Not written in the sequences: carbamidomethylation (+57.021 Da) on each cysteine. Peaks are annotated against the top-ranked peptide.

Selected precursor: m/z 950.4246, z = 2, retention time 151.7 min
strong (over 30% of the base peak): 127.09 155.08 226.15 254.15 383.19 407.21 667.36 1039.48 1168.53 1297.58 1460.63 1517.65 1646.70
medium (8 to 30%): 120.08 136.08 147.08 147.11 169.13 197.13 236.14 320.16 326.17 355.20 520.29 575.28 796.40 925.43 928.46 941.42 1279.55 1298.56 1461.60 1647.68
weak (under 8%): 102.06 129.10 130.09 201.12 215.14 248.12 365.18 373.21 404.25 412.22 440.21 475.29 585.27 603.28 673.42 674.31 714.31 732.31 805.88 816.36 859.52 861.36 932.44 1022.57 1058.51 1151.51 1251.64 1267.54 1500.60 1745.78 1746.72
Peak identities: 407.21 -> y3 +RTM; 520.29 -> y4 +L; 667.36 -> y5 +F; 796.40 -> y6 +E; 925.43 -> y7 +E; 1039.48 -> y8 +N; 1168.53 -> y9 +E; 1297.58 -> y10 +E; 1460.63 -> y11 +Y; 1517.65 -> y12 +G; 1646.70 -> y13 +E; 1745.78 -> y14 +V; 155.08 -> b2 +GP; 254.15 -> b3 +V; 383.19 -> b4 +E; 440.21 -> b5 +G; 603.28 -> b6 +Y; 732.31 -> b7 +E; 861.36 -> b8 +E; 1151.51 -> y9-NH3; 1279.55 -> y10-H2O; 236.14 -> b3-H2O; 365.18 -> b4-H2O; 585.27 -> b6-H2O; 714.31 -> b7-H2O; 816.36 -> b14-H2O 2+; 127.09 -> a2; 226.15 -> a3; 355.20 -> a4; 412.22 -> a5; 575.28 -> a6; 941.42 -> prec-H2O 2+; 169.13 -> internal PV-CO; 197.13 -> internal PV; 326.17 -> internal PVE; 102.06 -> immonium E; 120.08 -> immonium F; 136.08 -> immonium Y
Assignment: GPVEGYEENEEFLRTM
ID confidence: 99%
Mods: none
Elemental formula: C82H122N20O30S
Precursor mass error: -0.5 ppm
Backbone bonds with an ion: 12 of 15
Protein: Multifunctional methyltransferase subunit TRM112-like protein (TRMT112, Q9UI30)
Organism: Homo sapiens
Residues the ladder does not order: G1-P2, R14-M16

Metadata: The sample analysed here came from Homo sapiens. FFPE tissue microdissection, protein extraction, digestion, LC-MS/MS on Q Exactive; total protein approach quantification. The sample: material: colorectal tissue, microdissected cells (FFPE); clinical group: cancer. Peptide fragmentation: HCD.